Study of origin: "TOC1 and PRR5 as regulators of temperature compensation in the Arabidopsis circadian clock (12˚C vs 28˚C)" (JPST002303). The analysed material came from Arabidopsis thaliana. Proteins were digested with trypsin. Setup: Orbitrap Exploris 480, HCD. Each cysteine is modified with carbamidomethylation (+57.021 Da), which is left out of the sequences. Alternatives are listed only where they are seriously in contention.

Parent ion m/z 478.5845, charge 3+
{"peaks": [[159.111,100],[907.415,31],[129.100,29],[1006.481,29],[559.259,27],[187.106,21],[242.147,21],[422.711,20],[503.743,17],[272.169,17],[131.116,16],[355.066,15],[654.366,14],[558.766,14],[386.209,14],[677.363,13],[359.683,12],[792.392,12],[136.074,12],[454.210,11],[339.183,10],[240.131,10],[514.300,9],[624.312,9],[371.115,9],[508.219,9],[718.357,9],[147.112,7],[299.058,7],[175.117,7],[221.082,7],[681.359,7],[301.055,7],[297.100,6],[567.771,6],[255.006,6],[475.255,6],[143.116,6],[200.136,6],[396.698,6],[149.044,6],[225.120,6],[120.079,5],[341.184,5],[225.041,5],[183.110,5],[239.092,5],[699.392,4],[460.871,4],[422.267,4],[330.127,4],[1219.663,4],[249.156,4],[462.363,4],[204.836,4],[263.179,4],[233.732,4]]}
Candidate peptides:
* SVLQVDDYKNPR [0.99]
Modifications: none | Elemental formula: C62H100N18O21 | Monoisotopic mass: 1432.7310 Da | Precursor error: +0.4 ppm | Bonds covered: 10 of 11 | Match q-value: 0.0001 | From protein: Mitochondrial carnitine/acylcarnitine carrier-like protein (BOU, Q93XM7) | Residues: 239-250 | Taxon: Arabidopsis thaliana | Observed mass: 1432.732 Da | Order taken from the database: S1-V2
Marked peaks:
159.111,a2
907.415,y7
1006.481,y8
559.259,y9-17(2+)
187.106,b2
242.147,internal LQ
503.743,y8(2+)
272.169,y2
558.766,y9-18(2+)
386.209,y3
677.363,y5
792.392,y6
136.074,immonium Y
454.210,y7(2+)
339.183,y5(2+)
514.300,y4
624.312,y10(2+)
175.117,y1
567.771,y9(2+)
396.698,y6(2+)
330.127,internal VDD